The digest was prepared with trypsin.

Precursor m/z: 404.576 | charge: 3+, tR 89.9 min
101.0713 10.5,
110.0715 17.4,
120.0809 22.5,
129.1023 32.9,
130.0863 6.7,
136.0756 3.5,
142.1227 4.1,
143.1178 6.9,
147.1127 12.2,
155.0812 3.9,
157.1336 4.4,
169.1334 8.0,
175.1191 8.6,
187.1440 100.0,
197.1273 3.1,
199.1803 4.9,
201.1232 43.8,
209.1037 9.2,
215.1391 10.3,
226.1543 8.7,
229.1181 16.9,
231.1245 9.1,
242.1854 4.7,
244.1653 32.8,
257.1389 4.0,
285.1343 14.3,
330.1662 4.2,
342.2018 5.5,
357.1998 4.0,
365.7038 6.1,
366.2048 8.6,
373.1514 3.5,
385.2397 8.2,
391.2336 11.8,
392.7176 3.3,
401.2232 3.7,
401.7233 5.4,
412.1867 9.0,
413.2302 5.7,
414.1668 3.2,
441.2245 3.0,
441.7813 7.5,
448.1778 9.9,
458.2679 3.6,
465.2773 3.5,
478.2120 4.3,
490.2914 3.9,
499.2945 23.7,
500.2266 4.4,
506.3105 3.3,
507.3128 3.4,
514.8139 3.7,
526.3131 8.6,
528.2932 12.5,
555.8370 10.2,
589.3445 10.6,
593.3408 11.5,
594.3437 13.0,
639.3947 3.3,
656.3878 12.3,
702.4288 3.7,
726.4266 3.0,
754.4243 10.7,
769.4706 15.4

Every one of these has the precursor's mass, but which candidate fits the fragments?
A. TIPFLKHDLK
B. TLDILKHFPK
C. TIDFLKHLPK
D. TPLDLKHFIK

Best fit: B

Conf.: secure
Interpreted peaks:
  187.1440 a2
  201.1232 int LD-CO
  129.1023 y1-H2O
  244.1653 y2
  499.2945 y8++
  120.0809 imm(F)
  110.0715 imm(H)
  229.1181 int LD
  769.4706 y6
  285.1343 int HF
  528.2932 y4
  656.3878 y5
  147.1127 y1
  391.2336 y3
  215.1391 b2
  555.8370 y9++
  226.1543 y2-H2O
  526.3131 int LKHF
  385.2397 y6++
  441.7813 y7++
  130.0863 y1-NH3
  413.2302 int KHF
  342.2018 int LDI
  242.1854 int LK
  330.1662 b3
  257.1389 int HF-CO
  490.2914 y8-H2O++
  197.1273 b2-H2O